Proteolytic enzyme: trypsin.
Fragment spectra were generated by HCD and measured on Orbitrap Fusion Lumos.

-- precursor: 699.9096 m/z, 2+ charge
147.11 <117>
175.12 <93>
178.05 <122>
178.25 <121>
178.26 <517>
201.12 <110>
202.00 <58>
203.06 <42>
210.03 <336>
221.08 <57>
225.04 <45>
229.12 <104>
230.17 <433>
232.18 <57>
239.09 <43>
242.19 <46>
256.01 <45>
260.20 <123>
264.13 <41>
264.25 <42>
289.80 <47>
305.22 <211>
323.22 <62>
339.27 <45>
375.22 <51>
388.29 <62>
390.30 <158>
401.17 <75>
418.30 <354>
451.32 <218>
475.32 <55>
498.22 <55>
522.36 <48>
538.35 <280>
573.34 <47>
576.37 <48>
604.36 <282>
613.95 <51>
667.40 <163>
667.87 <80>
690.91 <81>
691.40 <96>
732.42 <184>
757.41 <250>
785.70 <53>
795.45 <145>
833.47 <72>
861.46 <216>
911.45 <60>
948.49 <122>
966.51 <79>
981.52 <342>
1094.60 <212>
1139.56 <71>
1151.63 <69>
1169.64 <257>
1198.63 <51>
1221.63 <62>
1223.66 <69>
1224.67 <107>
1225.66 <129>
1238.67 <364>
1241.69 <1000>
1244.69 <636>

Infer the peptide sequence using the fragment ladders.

With a charge of 2+, the precursor at m/z 699.9096 amounts to 1397.805 Da as a neutral molecule.

y ions read from the C-terminal end; the starting point is water plus a proton (19.018):
y1 451.32: +432.30 = K(+304.21)
y2 538.35: +87.03 = S
y3 667.40: +129.05 = E
y4 795.45: +128.05 = Q
y? 981.52: +186.07 = perhaps W, or A + D, or E + G (order unknown)
Mass difference, last y ion to MH+: 417.29 = L/I with the terminal +304.21

b-ion ladder, read starting at the N-terminus, from a single proton (1.007):
b1 418.30: +417.29 = L/I with the terminal +304.21
b2 475.32: +57.02 = G
b3 604.36: +129.04 = E
b4 732.42: +128.06 = Q
b5 861.46: +129.04 = E
b6 948.49: +87.03 = S
From the last b ion to the whole peptide (MH+ - H2O): 432.31 = K(+304.21)

Match: [+304.2071]-LGEQESK[+304.2071], calculated mass 1397.801 Da. Telling L from I takes more than these masses.

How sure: 0.99
Ion assignments:
* 451.32 = y1
* 538.35 = y2
* 667.40 = y3
* 795.45 = y4
* 981.52 = y6
* 418.30 = b1
* 475.32 = b2
* 604.36 = b3
* 732.42 = b4
* 861.46 = b5
* 948.49 = b6
* 390.30 = a1
* 576.37 = a3
* 833.47 = a5
* 690.91 = p-18^2+
* 691.40 = p-17^2+
* 305.22 = whole tag